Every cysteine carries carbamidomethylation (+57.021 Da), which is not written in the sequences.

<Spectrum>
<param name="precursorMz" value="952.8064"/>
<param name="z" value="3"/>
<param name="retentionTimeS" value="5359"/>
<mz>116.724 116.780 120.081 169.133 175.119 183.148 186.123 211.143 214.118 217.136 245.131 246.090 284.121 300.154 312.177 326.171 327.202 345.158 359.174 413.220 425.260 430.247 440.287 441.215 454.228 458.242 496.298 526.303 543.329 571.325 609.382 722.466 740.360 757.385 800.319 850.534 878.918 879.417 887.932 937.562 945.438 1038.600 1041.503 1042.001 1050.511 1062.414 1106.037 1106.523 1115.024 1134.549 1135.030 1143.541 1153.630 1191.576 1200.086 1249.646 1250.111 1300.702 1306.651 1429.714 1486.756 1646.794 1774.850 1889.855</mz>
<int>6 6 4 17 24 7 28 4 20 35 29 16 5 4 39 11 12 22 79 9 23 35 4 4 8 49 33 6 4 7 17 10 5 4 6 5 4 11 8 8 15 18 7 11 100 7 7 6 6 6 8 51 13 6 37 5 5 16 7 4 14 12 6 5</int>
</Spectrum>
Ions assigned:
y1 +R: 175.119
y2 +H: 312.177
y3 +I: 425.260
y4 +A: 496.298
y5 +L: 609.382
y6 +L: 722.466
y8 +SQ: 937.562
y9 +T: 1038.600
y10 +D: 1153.630
y11 +F: 1300.702
y13 +GE: 1486.756
y14 +C: 1646.794
y15 +Q: 1774.850
y15++: 887.932
y16++ +D: 945.438
y18++ +PI: 1050.511
y19++ +E: 1115.024
y20++ +G: 1143.541
y21++ +I: 1200.086
y23++ +NV: 1306.651
b2 +IM: 245.131
b3 +N: 359.174
b4 +V: 458.242
b5 +I: 571.325
b7 +GE: 757.385
y15-H2O++: 878.918
y15-NH3++: 879.417
y18-H2O++: 1041.503
y18-NH3++: 1042.001
y19-H2O++: 1106.037
y19-NH3++: 1106.523
y20-NH3++: 1135.030
y21-NH3++: 1191.576
b4-NH3: 441.215
b7-NH3: 740.360
a2: 217.136
a4: 430.247
a5: 543.329
internal PI-CO: 183.148
internal NV-CO: 186.123
internal PI: 211.143
internal NV: 214.118
internal MN: 246.090
internal GEP: 284.121
internal IGE: 300.154
internal PID: 326.171
internal NVI: 327.202
internal MNV: 345.158
internal PIDQ: 454.228
imm F: 120.081
Putative peptide: IMNVIGEPIDQCGEFDTSQLLAIHR
How sure: 99%
Alternatives: none in contention
Modifications: only the fixed ones
Formula: C123H198N34O40S2
Calculated mass: 2855.3946 Da
Precursor mass error: +1.0 ppm
Share of listed intensity explained: 91%
Bonds covered: 20 of 24
Source protein: ATP synthase subunit beta (AXG93_1502s1050, A0A176WFE7)
Species: Marchantia polymorpha
Observed mass: 2855.397 Da
Residues the ladder does not order: I1-M2, P8-I9, G13-E14, S18-Q19

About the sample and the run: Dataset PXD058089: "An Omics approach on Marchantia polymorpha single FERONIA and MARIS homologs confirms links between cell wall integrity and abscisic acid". Taxon: Marchantia polymorpha. The digest was prepared with trypsin. MS/MS on Q Exactive Plus, fragmentation by HCD.